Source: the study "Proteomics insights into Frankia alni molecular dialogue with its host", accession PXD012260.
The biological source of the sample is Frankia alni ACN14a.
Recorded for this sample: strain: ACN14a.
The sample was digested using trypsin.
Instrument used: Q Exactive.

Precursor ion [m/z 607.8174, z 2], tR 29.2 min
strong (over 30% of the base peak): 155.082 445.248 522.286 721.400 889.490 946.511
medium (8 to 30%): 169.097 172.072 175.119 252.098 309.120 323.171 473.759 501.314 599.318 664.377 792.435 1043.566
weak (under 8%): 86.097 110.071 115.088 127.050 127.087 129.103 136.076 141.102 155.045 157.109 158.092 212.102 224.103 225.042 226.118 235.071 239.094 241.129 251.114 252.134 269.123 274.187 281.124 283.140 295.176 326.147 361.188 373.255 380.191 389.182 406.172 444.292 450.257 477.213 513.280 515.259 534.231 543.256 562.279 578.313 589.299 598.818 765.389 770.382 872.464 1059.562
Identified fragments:
175.12	y1 +R
274.19	y2 +V
373.26	y3 +V
444.29	y4 +A
501.31	y5 +G
664.38	y6 +Y
721.40	y7 +G
792.44	y8 +A
889.49	y9 +P
445.25	y9++
946.51	y10 +G
473.76	y10++
1043.57	y11 +P
522.29	y11++
172.07	b2 +GN
269.12	b3 +P
326.15	b4 +G
157.11	y1-H2O
158.09	y1-NH3
872.46	y9-NH3
155.05	b2-NH3
251.11	b3-H2O
252.10	b3-NH3
309.12	b4-NH3
406.17	b5-NH3
477.21	b6-NH3
534.23	b7-NH3
241.13	a3
598.82	precursor-H2O++
127.09	internal-PG-CO
141.10	internal-PA-CO
155.08	internal-PG
169.10	internal-PA
212.10	internal-NP
226.12	internal-GPA
252.13	internal-PGP
283.14	internal-GPAG
323.17	internal-PGPA
380.19	internal-PGPAG
389.18	internal-PAGY
543.26	internal-PGPAGY
136.08	imm. Y
Ranked matches:
1. GNPGPAGYGAVVR [very high, 99%]
Monoisotopic mass: 1213.6204 Da
Neutral mass: 1213.620 Da